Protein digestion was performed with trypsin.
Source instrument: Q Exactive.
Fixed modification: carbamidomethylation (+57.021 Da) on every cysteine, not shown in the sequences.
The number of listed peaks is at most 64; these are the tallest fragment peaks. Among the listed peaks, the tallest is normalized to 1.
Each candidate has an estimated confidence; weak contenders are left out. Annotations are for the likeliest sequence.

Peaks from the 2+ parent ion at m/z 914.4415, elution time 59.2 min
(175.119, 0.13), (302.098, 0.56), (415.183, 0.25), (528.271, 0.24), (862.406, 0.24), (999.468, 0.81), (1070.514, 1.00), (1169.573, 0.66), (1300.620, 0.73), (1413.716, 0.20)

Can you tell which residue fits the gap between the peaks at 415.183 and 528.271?
The residue matching the gap of 113.088 is leucine or isoleucine (L/I), residue mass 113.084.

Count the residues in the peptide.
The peptide is 16 residues long.

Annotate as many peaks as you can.
175.119 y1, 302.098 b3, 415.183 b4, 528.271 b5, 862.406 y7, 999.468 y8, 1070.514 y9, 1169.573 y10, 1300.620 y11, 1413.716 y12

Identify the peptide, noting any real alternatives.
* DGELLMVAHMNEEALR [very high]

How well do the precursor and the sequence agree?
The calculated m/z is 914.4400, so the error is +1.6 ppm.

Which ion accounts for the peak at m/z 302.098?
The m/z 302.098 peak is b3, meaning the first 3 residues (DGE), charge 1+.